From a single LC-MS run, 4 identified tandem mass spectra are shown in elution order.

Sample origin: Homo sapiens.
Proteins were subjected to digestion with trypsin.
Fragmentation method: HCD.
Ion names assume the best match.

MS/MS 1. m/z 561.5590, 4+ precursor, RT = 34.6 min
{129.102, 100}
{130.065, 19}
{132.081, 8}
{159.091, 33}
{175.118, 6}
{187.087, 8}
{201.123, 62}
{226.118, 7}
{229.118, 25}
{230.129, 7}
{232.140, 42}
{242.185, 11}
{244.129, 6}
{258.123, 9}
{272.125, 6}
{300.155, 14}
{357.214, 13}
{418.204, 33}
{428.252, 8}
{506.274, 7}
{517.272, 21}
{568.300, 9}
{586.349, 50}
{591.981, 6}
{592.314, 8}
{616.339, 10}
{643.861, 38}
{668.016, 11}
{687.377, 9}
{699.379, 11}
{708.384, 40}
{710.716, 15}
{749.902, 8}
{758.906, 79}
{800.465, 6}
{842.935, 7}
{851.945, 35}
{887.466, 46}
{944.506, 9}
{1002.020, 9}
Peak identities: y14^2+ (758.906); internal DI-CO (201.123); y11^2+ (586.349); y16^2+ (887.466); y2 (232.140); y13^2+ (708.384); y12^2+ (643.861); y15^2+ (851.945); imm W (159.091); y4 (418.204); internal DI (229.118); y5 (517.272); y19^3+ (710.716); internal DIA (300.155); b3 (357.214); y13-H2O^2+ (699.379); b2 (242.185); y18^3+ (668.016); y6 (616.339); y15^3+ (568.300); internal AW (258.123); y7 (687.377); y16^3+ iso1 (592.314); internal KDIA (428.252); y14-H2O^2+ (749.902); internal AW-CO (230.129); y14^3+ (506.274); y15-H2O^2+ (842.935); internal KD (244.129); y1 (175.118); y8 (800.465); y16^3+ (591.981)
Best match: IKDIAWTEDSKRIAVVGEGR
Reliability: almost certain
Modified residues: none
Protein's organism: Homo sapiens

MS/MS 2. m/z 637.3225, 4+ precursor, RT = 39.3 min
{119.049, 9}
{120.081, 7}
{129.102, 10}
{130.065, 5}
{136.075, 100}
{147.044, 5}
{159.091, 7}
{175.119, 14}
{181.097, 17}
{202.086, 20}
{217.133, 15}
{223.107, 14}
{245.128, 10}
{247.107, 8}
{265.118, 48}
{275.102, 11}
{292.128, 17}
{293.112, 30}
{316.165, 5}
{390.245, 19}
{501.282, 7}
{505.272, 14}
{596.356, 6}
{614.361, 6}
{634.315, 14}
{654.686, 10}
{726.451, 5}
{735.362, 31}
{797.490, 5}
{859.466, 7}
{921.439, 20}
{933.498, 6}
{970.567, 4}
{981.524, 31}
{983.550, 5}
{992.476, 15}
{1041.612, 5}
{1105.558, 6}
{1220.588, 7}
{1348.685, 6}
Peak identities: imm Y (136.075); a2 (265.118); y17^2+ (981.524); y6 (735.362); b2 (293.112); y7 (921.439); y3 (390.245); internal YQ (292.128); internal PF-CO (217.133); y8 (992.476); y5 (634.315); y1 (175.119); y4 (505.272); b2-H2O (275.102); y17^3+ (654.686); internal PF (245.128); y15^2+ (859.466); imm F (120.081); internal PFAGK (501.282); y10 (1220.588); imm W (159.091); y9 (1105.558); internal PFAGKI (614.361); y11 (1348.685); internal PFA (316.165)
Best match: YEYQPFAGKIKDIAWTEDSKR as its M+1 isotope
Reliability: highly likely
Modified residues: none
Protein's organism: Homo sapiens

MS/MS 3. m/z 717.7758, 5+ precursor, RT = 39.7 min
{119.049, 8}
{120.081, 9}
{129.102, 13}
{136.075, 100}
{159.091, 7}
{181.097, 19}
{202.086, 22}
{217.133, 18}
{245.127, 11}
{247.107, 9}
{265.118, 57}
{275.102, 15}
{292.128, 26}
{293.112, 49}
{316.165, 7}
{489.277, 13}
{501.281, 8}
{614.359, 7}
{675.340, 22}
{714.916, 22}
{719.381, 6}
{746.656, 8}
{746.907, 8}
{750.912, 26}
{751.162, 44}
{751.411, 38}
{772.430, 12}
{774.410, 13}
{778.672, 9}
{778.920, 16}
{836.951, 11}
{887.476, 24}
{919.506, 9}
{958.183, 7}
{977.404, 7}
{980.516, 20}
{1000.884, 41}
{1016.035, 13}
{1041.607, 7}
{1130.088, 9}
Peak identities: imm Y (136.075); a2 (265.118); b2 (293.112); y27^3+ (1000.884); internal YQ (292.128); y16^2+ (887.476); y6 (675.340); y13^2+ (714.916); y17^2+ (980.516); internal PF-CO (217.133); b2-H2O (275.102); y1-H2O (129.102); y7 (774.410); y4 (489.277); y18^2+ (1016.035); y14^2+ (772.430); internal PF (245.127); y15^2+ (836.951); y25^3+ (919.506); y20^2+ (1130.088); imm F (120.081); internal PFAGK (501.281); imm W (159.091); internal PFA (316.165)
Best match: YEYQPFAGKIKDIAWTEDSKRIAVVGEGREK as its M+1 isotope
Reliability: highly likely
Modified residues: none
Protein's organism: Homo sapiens

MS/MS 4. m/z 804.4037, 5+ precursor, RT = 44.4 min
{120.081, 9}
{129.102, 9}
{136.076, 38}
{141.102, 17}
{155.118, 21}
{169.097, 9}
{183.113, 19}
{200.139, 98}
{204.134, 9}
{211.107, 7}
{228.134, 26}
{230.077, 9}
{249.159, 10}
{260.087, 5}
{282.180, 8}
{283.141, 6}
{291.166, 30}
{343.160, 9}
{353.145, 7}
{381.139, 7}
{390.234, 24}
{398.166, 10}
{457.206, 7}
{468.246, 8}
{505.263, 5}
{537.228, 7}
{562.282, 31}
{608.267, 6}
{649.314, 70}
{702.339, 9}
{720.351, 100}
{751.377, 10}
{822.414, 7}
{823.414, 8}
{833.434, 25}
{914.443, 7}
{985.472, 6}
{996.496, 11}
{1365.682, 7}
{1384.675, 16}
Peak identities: y8 (720.351); a2 (200.139); y7 (649.314); imm Y (136.076); y6 (562.282); y3 (291.166); b2 (228.134); y9 (833.434); y4 (390.234); internal PA-CO (141.102); y14 (1384.675); y10 (996.496); internal DNPA (398.166); y2 (204.134); b3 (343.160); internal PA (169.097); internal DN (230.077); imm F (120.081); y8-H2O (702.339); y1-H2O (129.102); internal PAL (282.180); internal PALAD (468.246); b2-NH3 (211.107); b4 (457.206); b5-NH3 (537.228); b6-NH3 (608.267); internal NPA (283.141); internal SGD (260.087); y5 (505.263)
Best match: NIDNPALADIYTEHAHQVVVAKYAPSGFYIASGDVSGK
Reliability: highly likely
Modified residues: none
Protein's organism: Homo sapiens